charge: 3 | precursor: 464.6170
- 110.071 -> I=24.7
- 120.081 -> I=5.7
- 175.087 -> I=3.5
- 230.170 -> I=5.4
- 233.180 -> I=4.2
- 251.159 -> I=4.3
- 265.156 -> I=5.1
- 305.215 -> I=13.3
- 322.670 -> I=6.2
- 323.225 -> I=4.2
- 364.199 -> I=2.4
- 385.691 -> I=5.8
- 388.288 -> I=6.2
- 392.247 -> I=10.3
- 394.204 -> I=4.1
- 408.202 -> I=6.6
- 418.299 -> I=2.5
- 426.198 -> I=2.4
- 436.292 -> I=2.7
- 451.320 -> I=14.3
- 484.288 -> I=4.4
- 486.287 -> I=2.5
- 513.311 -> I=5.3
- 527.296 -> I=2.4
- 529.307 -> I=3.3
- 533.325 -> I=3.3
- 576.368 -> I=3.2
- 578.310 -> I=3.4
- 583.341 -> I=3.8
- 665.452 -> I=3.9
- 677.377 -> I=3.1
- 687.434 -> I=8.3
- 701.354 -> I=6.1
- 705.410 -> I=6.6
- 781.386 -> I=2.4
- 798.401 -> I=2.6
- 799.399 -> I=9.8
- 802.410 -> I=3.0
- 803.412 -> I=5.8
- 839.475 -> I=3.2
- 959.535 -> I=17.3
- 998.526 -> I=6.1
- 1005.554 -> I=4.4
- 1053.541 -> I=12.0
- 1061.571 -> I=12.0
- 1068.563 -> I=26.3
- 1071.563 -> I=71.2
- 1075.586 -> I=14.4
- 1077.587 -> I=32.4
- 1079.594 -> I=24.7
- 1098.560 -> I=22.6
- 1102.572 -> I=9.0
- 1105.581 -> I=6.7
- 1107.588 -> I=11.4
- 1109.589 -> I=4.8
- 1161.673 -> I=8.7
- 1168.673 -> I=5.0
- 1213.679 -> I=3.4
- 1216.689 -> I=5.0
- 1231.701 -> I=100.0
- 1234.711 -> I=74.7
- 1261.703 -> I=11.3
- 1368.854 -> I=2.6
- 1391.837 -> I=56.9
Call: (tmtpro)-SAIELTK(tmtpro) with a sodium ion in place of a proton (+21.982 Da) (unlocalised)
Confidence: doubtful
Marked peaks:
parent+ 1391.84
y1+ 451.32
intact tag 305.22
b1+ 392.25
y3+ 665.45
b3+ 576.37

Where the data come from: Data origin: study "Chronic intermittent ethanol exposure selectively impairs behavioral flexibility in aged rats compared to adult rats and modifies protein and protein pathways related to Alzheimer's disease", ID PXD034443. Taxon: Rattus norvegicus. Conditions of this sample: material: hippocampus; time: aged (70 weeks old at start); tmt mix: ethanol gavage and water gavage rats; fraction: 6. Digestion was done with trypsin. Spectra were acquired on Q Exactive HF.